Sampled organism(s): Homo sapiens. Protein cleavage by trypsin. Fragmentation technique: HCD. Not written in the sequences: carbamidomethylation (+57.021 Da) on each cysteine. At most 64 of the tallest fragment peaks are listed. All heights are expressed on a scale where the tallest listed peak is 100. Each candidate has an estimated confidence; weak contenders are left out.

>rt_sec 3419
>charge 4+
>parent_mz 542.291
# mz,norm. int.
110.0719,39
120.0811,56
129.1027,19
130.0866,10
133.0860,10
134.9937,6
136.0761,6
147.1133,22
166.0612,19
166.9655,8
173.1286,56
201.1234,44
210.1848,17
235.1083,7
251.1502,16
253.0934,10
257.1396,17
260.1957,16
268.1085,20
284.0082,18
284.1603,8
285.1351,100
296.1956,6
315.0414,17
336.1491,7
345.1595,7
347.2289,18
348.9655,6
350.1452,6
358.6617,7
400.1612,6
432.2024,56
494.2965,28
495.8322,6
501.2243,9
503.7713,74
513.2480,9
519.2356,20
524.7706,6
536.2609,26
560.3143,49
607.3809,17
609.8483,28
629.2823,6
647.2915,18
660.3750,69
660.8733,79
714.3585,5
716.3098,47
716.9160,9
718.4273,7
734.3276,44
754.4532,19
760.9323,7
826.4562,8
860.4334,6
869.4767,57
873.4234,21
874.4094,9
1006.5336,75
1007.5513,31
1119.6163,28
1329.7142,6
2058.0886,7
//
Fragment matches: {"b2": 285.1351, "y11²⁺ iso1": 660.8733, "y8": 1006.5336, "y8²⁺": 503.7713, "y11²⁺": 660.3750, "y7": 869.4767, "immonium F": 120.0811, "b3": 432.2024, "int. SL-CO": 173.1286, "y9²⁺": 560.3143, "b6-H2O": 716.3098, "b6": 734.3276, "int. SL": 201.1234, "immonium H": 110.0719, "y10²⁺": 609.8483, "y9": 1119.6163, "y4": 494.2965, "y1": 147.1133, "b4": 519.2356, "y1-H2O": 129.1027, "y6": 754.4532, "y3": 347.2289, "b5": 647.2915, "y5": 607.3809, "a2": 257.1396, "int. IH": 251.1502, "y2": 260.1957, "int. HD": 253.0934, "y1-NH3": 130.0866, "b4-H2O": 501.2243, "y12²⁺": 716.9160, "int. IHDF": 513.2480, "int. FS": 235.1083, "b6-H2O²⁺": 358.6617, "b5-H2O": 629.2823, "int. HDF": 400.1612}
Sequences that fit:
  FHFSQSLTVIHDFLFSLK | 99%
Formula: C105H152N24O26
Bonds covered: 16 of 17
Precursor neutral mass: 2165.135 Da
Order taken from the database: F1-H2